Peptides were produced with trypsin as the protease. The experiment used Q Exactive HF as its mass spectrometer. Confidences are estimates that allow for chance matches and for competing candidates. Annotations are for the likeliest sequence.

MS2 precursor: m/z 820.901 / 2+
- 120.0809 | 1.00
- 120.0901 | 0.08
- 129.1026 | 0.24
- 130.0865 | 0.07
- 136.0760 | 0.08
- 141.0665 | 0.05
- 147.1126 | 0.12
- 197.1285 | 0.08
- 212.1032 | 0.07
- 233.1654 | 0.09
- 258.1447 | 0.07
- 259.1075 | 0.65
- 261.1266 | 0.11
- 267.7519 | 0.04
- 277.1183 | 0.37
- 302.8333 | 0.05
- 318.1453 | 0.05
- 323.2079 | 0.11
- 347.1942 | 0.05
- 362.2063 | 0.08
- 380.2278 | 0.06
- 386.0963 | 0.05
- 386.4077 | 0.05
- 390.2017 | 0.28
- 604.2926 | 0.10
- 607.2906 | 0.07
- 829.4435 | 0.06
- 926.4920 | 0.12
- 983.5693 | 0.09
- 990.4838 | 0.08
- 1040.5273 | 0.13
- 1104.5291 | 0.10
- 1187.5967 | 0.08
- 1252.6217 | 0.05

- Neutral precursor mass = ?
  Mass (neutral) 1639.787 Da, computed as (m/z − 1.00728) × 2.

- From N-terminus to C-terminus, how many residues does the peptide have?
  15 residues.

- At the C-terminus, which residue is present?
  Lysine, symbol K.

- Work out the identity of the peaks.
  120.0809 immonium F, 129.1026 y1-H2O, 130.0865 y1-NH3, 147.1126 y1, 212.1032 GGP internal, 258.1447 y2-H2O, 259.1075 b2-H2O, 277.1183 b2, 323.2079 PPK internal, 347.1942 y3, 362.2063 a3, 380.2278 GPPK internal, 390.2017 b3, 604.2926 b11++, 829.4435 y8-CH4SO, 926.4920 y9-CH4SO, 990.4838 y9, 1104.5291 y11, 1187.5967 y12-CH4SO

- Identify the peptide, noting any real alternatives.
  [Acetyl]-SFLFGGPPKM[Oxidation]SSAEK
Confidence: very high, 99%

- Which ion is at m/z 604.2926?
  m/z 604.2926 is assigned as b11++, that is, the first 11 residues (SFLFGGPPKMS), charge 2+.

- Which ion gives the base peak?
  Peak m/z 120.0809 -> immonium F: the immonium ion of phenylalanine.

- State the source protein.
  Mitochondrial import inner membrane translocase subunit tim10 (tim10, Q4WJX5, Aspergillus fumigatus), residues 2 to 16.

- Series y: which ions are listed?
  y1, y3, y9 and y11.